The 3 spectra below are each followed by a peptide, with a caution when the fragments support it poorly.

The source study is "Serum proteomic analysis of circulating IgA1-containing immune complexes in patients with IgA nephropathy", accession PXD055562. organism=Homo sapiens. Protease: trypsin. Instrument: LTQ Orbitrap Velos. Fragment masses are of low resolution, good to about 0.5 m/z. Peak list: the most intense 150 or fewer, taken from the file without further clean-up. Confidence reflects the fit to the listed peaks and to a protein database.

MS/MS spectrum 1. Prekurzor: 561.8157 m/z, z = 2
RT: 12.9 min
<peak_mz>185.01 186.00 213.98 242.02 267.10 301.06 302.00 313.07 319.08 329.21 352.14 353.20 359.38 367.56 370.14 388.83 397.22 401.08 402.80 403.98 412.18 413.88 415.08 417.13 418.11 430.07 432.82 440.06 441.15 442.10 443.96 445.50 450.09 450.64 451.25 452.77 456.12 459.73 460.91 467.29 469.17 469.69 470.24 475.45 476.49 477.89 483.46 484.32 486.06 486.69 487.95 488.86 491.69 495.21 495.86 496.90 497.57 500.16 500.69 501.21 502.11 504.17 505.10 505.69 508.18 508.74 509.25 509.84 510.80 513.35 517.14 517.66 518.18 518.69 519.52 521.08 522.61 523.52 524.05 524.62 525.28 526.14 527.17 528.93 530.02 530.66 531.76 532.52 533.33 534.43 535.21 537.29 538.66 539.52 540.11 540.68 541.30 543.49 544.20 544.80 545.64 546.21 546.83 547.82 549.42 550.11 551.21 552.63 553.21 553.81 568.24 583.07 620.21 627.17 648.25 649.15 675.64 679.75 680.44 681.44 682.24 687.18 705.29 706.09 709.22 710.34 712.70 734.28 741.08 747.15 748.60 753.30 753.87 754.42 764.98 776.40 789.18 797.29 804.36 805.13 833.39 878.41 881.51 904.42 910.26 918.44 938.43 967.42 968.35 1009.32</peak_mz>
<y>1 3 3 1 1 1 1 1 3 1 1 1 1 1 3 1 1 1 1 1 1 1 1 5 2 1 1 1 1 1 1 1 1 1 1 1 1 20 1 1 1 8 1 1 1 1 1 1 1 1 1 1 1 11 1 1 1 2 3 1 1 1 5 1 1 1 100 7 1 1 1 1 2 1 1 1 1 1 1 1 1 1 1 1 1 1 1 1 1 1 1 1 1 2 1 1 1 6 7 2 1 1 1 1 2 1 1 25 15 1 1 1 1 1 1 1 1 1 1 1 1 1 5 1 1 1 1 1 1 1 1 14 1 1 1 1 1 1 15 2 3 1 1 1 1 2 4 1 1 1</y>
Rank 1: unknown

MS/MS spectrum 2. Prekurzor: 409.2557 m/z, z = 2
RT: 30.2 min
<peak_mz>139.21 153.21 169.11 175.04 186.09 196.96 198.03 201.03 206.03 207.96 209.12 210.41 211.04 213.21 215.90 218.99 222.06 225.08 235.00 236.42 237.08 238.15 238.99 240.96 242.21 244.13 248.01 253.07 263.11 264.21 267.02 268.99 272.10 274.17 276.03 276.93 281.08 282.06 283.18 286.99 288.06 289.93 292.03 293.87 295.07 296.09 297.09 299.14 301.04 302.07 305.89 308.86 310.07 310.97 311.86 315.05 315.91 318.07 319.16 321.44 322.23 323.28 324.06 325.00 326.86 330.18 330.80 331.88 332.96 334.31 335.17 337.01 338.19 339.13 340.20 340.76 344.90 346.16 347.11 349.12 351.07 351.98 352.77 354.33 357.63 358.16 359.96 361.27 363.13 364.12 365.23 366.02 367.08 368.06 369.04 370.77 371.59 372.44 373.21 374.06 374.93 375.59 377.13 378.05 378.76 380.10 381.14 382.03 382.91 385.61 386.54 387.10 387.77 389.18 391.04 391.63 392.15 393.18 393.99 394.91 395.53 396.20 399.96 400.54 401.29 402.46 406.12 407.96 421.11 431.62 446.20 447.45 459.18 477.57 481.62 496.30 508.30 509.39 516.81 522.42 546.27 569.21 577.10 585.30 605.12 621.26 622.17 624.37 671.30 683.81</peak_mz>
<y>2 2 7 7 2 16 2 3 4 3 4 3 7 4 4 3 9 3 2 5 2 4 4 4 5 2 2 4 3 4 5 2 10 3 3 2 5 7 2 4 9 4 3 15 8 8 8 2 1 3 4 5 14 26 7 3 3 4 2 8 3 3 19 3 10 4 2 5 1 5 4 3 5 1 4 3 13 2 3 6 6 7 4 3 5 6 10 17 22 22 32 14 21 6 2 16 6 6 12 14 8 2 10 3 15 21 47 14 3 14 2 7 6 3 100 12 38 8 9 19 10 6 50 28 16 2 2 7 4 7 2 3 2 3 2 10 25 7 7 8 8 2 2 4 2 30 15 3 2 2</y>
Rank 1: PVLHVPR
ID confidence: fairly confident, 90%
Calculated monoisotopic mass: 816.4970 Da; Share of listed intensity explained: 15%
Fragment assignments: 175.04 -> y1+, 196.96 -> b2+, 272.10 -> y2+, 282.06 -> a3+, 292.03 -> b3-H2O+, 310.07 -> b3+, 399.96 -> p-H2O++, 508.30 -> y4+, 509.39 -> y4+ 13C, 546.27 -> b5+, 621.26 -> y5+, 622.17 -> y5+ 13C

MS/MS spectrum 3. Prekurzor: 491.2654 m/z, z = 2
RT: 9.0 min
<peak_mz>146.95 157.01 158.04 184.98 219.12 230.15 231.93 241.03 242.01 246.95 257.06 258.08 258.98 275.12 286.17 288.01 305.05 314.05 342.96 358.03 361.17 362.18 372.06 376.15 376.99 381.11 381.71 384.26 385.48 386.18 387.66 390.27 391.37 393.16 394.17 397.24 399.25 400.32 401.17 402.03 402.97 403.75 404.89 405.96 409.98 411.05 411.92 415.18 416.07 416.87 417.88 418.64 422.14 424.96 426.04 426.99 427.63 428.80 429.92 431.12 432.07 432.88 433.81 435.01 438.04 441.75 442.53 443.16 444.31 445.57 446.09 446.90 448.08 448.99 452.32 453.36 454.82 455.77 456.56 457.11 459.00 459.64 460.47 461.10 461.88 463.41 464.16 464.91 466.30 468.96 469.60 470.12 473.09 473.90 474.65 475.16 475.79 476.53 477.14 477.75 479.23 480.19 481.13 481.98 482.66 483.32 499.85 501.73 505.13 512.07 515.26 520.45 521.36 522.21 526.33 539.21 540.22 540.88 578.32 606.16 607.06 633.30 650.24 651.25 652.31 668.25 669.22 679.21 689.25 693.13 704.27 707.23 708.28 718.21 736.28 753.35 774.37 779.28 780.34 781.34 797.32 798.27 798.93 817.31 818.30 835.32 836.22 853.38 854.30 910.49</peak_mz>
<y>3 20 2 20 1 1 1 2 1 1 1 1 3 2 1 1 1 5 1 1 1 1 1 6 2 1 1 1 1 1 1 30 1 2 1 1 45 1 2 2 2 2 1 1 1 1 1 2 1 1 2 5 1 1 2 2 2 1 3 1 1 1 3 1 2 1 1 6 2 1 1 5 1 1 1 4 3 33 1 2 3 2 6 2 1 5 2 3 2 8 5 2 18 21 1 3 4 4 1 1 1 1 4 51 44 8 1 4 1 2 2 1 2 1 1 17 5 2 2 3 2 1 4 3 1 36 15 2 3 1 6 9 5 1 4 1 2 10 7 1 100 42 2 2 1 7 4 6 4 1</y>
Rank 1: ALEEYTKK
ID confidence: confident, 99%
Calculated monoisotopic mass: 980.5179 Da; Share of listed intensity explained: 60%
Fragment assignments: 146.95 -> y1+, 157.01 -> a2+, 184.98 -> b2+, 275.12 -> y2+, 314.05 -> b3+, 376.15 -> y3+, 376.99 -> y3+ 13C, 390.27 -> y6-H2O++, 399.25 -> y6++, 443.16 -> b4+, 444.31 -> b4+ 13C, 455.77 -> y7++, 481.98 -> p-H2O++, 539.21 -> y4+, 540.22 -> y4+ 13C, 606.16 -> b5+, 650.24 -> y5-H2O+, 668.25 -> y5+, 669.22 -> y5+ 13C, 689.25 -> b6-H2O+, 707.23 -> b6+, 708.28 -> b6+ 13C, 779.28 -> y6-H2O+, 797.32 -> y6+, 798.27 -> y6+ 13C, 817.31 -> b7-H2O+, 835.32 -> b7+, 836.22 -> b7+ 13C